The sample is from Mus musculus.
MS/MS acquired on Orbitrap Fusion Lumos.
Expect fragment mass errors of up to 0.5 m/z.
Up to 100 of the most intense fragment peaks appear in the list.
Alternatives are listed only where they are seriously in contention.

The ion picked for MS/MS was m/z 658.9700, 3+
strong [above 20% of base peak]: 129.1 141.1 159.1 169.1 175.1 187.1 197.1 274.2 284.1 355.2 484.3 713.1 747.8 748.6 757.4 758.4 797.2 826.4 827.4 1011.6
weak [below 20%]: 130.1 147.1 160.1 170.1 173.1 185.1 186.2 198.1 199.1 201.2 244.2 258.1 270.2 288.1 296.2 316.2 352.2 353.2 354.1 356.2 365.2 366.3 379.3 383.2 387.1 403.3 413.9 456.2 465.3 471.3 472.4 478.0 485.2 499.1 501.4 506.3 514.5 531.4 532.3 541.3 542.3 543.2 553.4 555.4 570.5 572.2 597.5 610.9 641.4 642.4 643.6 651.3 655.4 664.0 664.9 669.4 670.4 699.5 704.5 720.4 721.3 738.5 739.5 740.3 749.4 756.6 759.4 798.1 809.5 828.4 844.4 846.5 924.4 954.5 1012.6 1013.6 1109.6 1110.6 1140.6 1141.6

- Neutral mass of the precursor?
  (m/z − 1.00728) × 3 = 1973.888 Da.

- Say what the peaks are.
  y1 +R 175.1 | y2 +V 274.2 | y3 +E 403.3 | y4 +Q 531.4 | y6 +PE 757.4 | y6²⁺ 379.3 | y7 +S(+79.97) 924.4 | y9 +GK 1109.6 | y9²⁺ 555.4 | y11²⁺ +WE 713.1 | y12²⁺ +A 748.6 | y13²⁺ +P 797.2 | b2 +GE 187.1 | b3 +P 284.1 | b4 +V 383.2 | y7-H3PO4 826.4 | y8-H3PO4 954.5 | y9-H3PO4 1011.6 | y9-H3PO4²⁺ 506.3 | y10-H3PO4 1140.6 | y10-H2O²⁺ 610.9 | y11-H3PO4²⁺ 664.0 | y12-H3PO4²⁺ 699.5 | b2-H2O 169.1 | b4-H2O 365.2 | a4 355.2 | y7-H3PO4²⁺ or y10³⁺ 413.9 | y12-H2O²⁺ or y6-H2O 739.5 | immonium W 159.1 | y6 iso1 758.4 | y7-H3PO4 iso1 827.4 | y9-H3PO4 iso1 1012.6 | y9 iso1 1110.6 | y10-H3PO4 iso1 1141.6

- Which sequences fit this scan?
  GEPVPAWEGKS(+79.97)PEQEVR
Estimated probability: 99%